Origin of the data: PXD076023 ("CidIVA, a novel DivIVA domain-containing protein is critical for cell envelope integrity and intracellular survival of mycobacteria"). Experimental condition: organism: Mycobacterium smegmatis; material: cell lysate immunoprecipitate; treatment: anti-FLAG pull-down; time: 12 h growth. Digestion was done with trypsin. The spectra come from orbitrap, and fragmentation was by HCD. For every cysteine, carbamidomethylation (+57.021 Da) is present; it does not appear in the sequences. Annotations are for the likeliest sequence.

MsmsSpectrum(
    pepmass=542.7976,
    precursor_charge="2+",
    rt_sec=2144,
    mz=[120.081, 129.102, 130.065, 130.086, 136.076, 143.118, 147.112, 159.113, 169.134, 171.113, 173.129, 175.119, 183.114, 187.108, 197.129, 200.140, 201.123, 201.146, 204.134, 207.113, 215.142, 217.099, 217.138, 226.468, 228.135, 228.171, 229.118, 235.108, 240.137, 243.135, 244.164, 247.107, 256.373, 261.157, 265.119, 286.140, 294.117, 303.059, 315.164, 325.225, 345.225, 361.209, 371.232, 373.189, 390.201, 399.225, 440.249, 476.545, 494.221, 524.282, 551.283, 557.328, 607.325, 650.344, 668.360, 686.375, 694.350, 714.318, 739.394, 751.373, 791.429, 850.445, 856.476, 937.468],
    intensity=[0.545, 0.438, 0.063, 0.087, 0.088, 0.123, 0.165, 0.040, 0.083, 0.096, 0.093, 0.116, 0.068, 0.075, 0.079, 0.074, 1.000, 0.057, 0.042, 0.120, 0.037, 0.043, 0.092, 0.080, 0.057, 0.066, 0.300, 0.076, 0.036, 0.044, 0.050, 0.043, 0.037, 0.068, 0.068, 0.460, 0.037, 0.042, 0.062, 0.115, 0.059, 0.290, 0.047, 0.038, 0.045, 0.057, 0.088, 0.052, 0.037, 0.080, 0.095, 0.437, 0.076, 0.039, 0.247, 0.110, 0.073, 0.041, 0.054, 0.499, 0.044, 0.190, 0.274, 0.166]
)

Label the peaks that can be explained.
y3 (361.209), y5 (557.328), y6 (686.375), y8 (856.476), b2 (229.118), b3 (286.140), b4 (399.225), y6-H2O (668.360), a2 (201.123), a4 (371.232), internal PVK (325.225), internal PVKD (440.249)

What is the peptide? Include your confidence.
DLGIEPVKDV, strong, 95%

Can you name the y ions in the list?
y3, y5, y6 and y8.

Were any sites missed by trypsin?
1, C-terminal to K8.

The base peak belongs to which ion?
m/z 201.123 is assigned as a2, that is, the first 2 residues (DL), charge 1+, minus CO.

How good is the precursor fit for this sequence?
By calculation the m/z is 542.7979, which means an error of -0.5 ppm.